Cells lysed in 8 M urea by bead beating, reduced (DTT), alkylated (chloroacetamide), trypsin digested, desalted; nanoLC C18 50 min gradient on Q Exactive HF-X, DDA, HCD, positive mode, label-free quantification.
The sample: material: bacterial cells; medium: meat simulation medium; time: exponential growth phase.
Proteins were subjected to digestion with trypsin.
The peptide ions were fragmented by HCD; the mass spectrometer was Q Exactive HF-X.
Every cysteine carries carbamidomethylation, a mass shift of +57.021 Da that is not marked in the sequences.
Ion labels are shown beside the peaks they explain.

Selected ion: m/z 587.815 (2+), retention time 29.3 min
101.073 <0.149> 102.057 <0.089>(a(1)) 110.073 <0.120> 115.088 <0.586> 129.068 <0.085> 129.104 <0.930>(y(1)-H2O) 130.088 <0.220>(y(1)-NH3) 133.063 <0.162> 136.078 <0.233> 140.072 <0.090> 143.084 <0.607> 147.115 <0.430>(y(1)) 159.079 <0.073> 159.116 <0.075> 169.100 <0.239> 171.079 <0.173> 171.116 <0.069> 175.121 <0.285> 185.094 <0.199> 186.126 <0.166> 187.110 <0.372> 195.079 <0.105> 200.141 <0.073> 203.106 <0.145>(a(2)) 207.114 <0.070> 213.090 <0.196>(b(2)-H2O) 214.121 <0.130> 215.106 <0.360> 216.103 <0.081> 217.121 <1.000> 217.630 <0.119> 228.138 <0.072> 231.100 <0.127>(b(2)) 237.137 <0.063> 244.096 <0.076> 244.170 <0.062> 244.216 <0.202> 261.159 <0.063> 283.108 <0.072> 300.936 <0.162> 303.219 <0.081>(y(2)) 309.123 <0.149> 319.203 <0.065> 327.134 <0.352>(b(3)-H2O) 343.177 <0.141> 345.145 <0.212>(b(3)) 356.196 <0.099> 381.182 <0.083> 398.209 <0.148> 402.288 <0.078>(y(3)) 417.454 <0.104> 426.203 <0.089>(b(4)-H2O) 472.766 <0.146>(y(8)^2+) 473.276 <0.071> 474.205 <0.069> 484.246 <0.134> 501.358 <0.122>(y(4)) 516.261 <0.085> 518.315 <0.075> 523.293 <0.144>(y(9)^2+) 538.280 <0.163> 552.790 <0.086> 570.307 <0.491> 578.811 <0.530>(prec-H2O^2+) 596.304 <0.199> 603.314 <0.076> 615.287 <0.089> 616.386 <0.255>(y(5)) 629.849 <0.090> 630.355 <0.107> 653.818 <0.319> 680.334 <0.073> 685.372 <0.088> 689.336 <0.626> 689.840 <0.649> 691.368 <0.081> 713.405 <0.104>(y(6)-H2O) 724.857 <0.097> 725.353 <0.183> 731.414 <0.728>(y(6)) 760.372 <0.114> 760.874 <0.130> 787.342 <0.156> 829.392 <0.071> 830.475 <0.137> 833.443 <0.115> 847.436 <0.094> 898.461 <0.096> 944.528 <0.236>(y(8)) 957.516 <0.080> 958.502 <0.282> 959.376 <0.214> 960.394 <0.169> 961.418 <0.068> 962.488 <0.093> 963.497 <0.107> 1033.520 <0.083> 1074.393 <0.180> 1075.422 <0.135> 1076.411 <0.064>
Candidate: ETNVDDVVRK
Posterior probability: 99%
Calculated monoisotopic mass: 1173.5990 Da | Bond coverage: 9 of 9 | Protein: Sugar ABC transporter ATP-binding protein (RAK27_09705, A0AAW9JWE7) | Protein positions: 225-234 | Protein's organism: Carnobacterium maltaromaticum | Neutral mass: 1173.615 Da | Order not fixed by the main ion series: none